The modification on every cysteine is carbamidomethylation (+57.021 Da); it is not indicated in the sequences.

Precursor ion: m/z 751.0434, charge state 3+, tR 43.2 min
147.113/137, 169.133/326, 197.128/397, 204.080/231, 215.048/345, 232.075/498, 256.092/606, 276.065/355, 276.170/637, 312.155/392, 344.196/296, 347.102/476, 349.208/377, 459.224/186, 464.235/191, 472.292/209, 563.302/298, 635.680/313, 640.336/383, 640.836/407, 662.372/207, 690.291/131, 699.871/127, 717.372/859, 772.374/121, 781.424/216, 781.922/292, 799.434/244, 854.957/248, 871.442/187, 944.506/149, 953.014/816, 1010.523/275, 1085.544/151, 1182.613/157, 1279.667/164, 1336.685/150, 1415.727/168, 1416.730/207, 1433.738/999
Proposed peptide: ACDPVFKPGPPTNAHVVDTTK (confident)
Modified residues: only the fixed ones
Theoretical neutral mass: 2250.1103 Da
Intensity explained: 88%
Backbone bonds with an ion: 14 of 20
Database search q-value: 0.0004
Protein: Titin (Ttn, A2ASS6)
Species: Mus musculus
Measured neutral mass: 2250.108 Da
Annotation: 1433.74 y14; 717.37 y14++; 953.01 y18++; 276.17 int(FK); 232.08 b2; 347.10 b3; 640.84 y12++ isotope; 197.13 int(PV); 312.16 int(DPV); 640.34 y12++; 349.21 y3; 276.07 int(CD); 169.13 int(PV-CO); 635.68 y18+++; 563.30 y5; 344.20 int(PVF); 781.92 y15++ isotope; 1010.52 y19++; 854.96 y16++; 799.43 y7; 204.08 a2; 781.42 y15++; 472.29 int(PVFK); 662.37 y6; 1416.73 y14-H2O isotope; 464.24 y4; 459.22 int(DPVF); 1415.73 y14-H2O; 1279.67 y12; 1182.61 y11; 1336.69 y13; 944.51 y18-NH3++; 147.11 y1; 690.29 b6

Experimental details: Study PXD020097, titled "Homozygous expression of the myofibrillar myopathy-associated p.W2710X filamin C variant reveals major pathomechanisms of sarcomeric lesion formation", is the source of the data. Organism: Mus musculus. Experimental condition: material: soleus muscle fiber sarcoplasm, laser-microdissected; extract: tryptic digest. The enzyme used for digestion was trypsin. The mass spectrometer used for acquisition was Q Exactive.